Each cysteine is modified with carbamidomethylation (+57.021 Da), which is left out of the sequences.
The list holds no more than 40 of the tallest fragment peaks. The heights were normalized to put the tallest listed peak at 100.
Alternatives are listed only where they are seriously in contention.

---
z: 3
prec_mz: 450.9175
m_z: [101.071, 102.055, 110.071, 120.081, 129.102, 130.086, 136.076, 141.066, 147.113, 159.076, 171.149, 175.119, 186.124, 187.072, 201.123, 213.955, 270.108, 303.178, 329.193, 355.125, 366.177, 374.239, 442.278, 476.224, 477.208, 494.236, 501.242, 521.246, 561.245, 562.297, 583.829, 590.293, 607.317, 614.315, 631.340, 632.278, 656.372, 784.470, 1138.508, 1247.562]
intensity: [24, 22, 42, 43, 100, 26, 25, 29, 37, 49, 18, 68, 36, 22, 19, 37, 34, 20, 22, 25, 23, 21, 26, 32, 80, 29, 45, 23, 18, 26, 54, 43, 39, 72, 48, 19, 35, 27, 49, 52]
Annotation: y1 = 147.113 | y3 = 374.239 | y5 = 631.340 | b4 = 494.236 | b5 = 607.317 | y1-H2O = 129.102 | y1-NH3 = 130.086 | y5-NH3 = 614.315 | b4-H2O = 476.224 | b4-NH3 = 477.208 | b5-NH3 = 590.293 | a1 = 101.071 | internal LHD = 366.177 | imm(E) = 102.055 | imm(H) = 110.071
Candidates:
- QLHDLIQENLK	0.99
Mods: none
Precursor error: +0.3 ppm
Cleavages seen: 5 of 10
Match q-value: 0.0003

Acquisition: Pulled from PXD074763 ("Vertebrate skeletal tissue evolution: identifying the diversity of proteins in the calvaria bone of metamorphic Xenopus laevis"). Material from Xenopus laevis was analysed. Experimental condition: material: calvaria bone (frontoparietal); time: stage NF60 (metamorphic tadpole). The proteins had been digested by trypsin. The spectra were recorded on Q Exactive HF-X. Processing: isotope clusters collapsed and converted to charge 1; other peaks left as measured.